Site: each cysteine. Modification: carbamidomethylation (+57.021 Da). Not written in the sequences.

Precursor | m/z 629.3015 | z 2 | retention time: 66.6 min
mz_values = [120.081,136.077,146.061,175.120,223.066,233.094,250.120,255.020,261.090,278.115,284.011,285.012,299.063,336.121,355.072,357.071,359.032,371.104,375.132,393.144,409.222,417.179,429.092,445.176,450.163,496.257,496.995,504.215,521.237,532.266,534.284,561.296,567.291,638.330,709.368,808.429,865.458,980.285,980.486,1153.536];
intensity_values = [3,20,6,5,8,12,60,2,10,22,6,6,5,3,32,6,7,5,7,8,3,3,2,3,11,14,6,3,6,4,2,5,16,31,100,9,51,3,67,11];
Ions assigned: F immonium 120.081; Y immonium 136.077; y1 175.120; a2 250.120; b2-NH3 261.090; b2 278.115; internal YDG 336.121; b3-H2O 375.132; b3 393.144; y3 409.222; b4 450.163; y4 496.257; y5 567.291; y6 638.330; y7 709.368; y8 808.429; y9 865.458; y10 980.486
First choice: NYDGVAAASFSR, probability 99%
PTMs: none | Molecular formula: C54H80N16O19 | Cleavages seen: 9 of 11

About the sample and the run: Sample: Homo sapiens. Protein digestion was performed with trypsin. Fragmentation was done with HCD.